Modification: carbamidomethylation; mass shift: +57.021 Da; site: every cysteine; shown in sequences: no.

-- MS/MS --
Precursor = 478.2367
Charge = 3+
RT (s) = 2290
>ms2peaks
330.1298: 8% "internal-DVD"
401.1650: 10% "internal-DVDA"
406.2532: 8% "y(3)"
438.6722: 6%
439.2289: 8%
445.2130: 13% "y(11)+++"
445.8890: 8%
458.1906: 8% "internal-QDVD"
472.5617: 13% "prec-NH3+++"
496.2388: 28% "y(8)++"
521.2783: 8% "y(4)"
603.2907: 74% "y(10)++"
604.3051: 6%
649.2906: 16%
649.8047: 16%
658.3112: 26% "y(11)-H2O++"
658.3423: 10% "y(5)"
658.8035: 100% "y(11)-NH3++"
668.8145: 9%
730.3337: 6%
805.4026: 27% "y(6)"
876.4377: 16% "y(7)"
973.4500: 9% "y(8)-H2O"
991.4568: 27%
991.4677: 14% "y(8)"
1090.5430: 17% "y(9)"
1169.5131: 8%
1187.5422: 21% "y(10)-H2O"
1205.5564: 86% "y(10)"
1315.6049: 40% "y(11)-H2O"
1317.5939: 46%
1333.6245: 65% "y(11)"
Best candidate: VQDVDAFHDMKK - 99%
Precursor mass error: +4.6 ppm | Intensity explained: 80% | Cleavages seen: 9 of 11 | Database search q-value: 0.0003

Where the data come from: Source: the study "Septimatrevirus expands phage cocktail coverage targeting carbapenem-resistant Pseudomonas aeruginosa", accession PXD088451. The digesting enzyme was trypsin. Instrument used: timsTOF HT.